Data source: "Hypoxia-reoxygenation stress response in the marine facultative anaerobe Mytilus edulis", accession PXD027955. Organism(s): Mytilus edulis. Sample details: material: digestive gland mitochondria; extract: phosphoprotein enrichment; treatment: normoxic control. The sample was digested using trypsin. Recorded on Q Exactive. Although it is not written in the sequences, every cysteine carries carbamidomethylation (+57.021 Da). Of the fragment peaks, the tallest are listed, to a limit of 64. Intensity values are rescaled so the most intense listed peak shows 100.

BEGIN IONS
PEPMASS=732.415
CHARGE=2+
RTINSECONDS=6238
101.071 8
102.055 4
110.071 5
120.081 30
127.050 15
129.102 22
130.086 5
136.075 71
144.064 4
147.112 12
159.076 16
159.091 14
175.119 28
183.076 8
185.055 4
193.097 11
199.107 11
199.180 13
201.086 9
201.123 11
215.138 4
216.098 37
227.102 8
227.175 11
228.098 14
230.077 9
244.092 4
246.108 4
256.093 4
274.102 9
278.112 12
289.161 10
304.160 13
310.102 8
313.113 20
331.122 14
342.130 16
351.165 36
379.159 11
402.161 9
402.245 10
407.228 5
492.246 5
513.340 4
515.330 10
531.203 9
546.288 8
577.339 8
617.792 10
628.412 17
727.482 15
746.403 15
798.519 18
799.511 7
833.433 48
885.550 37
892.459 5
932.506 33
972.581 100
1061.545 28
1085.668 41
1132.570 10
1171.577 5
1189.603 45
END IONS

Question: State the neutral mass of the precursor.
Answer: M = (m/z − 1.00728) × 2 = 1462.815 Da.

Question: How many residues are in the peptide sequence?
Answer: It has 14 residues.

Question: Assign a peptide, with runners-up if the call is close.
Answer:
- TGGYLSSAVLLINR	0.99

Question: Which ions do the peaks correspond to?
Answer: immonium Y at 136.08, b2 at 159.08, y1 at 175.12, internal-LL-CO at 199.18, internal-LS at 201.12, b3 at 216.10, internal-LL at 227.18, internal-SSA-H2O at 228.10, internal-SSA at 246.11, internal-GGY at 278.11, y2 at 289.16, a4 at 351.17, b4 at 379.16, y3 at 402.25, b5 at 492.25, y4 at 515.33, y5 at 628.41, y6 at 727.48, y7 at 798.52, y8 at 885.55, y9 at 972.58, y10 at 1085.67